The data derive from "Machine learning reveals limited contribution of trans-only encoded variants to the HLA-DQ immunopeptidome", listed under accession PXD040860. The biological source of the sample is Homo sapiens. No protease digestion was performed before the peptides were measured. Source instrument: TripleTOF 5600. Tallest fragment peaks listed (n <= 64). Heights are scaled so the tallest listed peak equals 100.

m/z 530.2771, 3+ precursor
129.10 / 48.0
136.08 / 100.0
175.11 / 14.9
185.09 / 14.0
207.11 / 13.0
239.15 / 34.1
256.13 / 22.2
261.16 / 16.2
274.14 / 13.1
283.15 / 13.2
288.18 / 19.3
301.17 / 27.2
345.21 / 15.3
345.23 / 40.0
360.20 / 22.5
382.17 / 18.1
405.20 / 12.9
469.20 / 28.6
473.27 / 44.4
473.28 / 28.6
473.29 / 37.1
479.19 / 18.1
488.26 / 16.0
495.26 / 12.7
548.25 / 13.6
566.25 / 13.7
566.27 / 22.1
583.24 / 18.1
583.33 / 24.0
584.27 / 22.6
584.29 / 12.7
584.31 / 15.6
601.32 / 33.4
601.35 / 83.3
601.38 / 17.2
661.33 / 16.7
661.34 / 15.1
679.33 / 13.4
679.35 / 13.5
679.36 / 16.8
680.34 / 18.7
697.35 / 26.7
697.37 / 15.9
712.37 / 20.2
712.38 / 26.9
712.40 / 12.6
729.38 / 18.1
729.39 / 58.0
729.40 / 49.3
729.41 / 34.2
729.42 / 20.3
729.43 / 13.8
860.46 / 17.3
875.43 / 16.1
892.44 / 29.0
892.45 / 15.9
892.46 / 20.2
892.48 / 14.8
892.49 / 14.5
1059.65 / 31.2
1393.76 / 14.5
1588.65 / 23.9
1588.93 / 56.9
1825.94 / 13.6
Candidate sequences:
#1 TTAYFLYQQQGRL (0.99)
Modified residues: none
Elemental formula: C73H109N19O21
Theoretical neutral mass: 1587.8045 Da
Share of listed intensity explained: 36%
Backbone bonds with an ion: 7 of 12
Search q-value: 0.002
Source protein: HLA class II histocompatibility antigen gamma chain (CD74, P04233)
Stretches of unproven order: T1-A3, Y4-F5, G11-L13
Fragment matches:
y3	345.23
y4	473.28
y5	601.35
y5(2+)	301.17
y6	729.40
y7	892.46
b3	274.14
b5	584.27
b6	697.35
y5-17	584.31
y6-17	712.37
y7-17	875.43
b2-18	185.09
b3-18	256.13
b5-18	566.25
b6-18	679.35
a2	175.11
internal AYF	382.17
immonium Y	136.08